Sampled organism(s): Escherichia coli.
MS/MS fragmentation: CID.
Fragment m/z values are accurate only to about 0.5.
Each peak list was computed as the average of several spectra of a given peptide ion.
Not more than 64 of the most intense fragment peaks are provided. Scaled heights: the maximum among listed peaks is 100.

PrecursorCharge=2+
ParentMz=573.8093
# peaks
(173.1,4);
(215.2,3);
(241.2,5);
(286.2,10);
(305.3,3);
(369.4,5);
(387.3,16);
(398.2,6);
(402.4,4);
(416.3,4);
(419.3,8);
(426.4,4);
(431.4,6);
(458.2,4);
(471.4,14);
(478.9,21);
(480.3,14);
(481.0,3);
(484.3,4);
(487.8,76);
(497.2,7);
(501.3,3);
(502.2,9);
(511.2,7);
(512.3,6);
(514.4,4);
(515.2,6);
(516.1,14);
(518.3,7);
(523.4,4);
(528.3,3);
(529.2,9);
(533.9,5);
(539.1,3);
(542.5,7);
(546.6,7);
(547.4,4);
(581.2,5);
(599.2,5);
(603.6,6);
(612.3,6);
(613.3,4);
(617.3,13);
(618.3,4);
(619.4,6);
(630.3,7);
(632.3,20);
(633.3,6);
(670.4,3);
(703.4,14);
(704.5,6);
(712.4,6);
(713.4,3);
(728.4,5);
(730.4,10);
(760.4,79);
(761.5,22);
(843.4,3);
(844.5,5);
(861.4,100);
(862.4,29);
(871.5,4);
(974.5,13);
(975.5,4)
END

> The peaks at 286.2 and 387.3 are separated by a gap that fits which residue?
Gap of 101.1 observed, consistent with residue mass 101.0 for threonine (T).

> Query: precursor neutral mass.
M = (m/z − 1.00728) × 2 = 1145.604 Da.

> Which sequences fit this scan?
TAITGANVNSAK
Estimated probability: 99%

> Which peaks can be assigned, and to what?
173.1 is b2, 286.2 is b3, 305.3 is y3, 387.3 is b4, 416.3 is a5, 419.3 is y4, 478.9 is y10-H2O++, 487.8 is y10++, 497.2 is b6-H2O, 501.3 is y5-NH3, 515.2 is b6, 518.3 is y5, 612.3 is b7-NH3, 632.3 is y6, 633.3 is y6 13C, 703.4 is y7, 704.5 is y7 13C, 728.4 is b8, 760.4 is y8, 761.5 is y8 13C, 843.4 is y9-H2O, 844.5 is y9-NH3, 861.4 is y9, 862.4 is y9 13C, 974.5 is y10, 975.5 is y10 13C

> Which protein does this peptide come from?
Multidrug resistance protein MdtB (mdtB, P76398), residues 215 to 226.

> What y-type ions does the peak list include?
y3, y4, y5, y6, y7, y8, y9 and y10.